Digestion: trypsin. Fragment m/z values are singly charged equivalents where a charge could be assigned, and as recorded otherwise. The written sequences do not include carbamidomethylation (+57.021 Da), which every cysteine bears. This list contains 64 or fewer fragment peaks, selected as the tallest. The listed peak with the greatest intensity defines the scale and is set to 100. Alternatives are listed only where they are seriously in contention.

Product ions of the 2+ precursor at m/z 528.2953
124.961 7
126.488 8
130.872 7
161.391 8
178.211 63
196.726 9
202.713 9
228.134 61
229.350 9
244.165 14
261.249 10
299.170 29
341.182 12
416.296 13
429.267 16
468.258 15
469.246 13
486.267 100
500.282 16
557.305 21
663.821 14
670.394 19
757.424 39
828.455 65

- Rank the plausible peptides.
    LNASLAPQNK [99%]

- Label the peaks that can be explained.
  y4+ 486.27 | y5+ 557.31 | y6+ 670.39 | y7+ 757.42 | y8+ 828.46 | b2+ 228.13 | b3+ 299.17 | y4-H2O+ 468.26 | y4-NH3+ 469.25

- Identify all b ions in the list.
  b2 and b3.

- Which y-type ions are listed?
  y4, y5, y6, y7 and y8.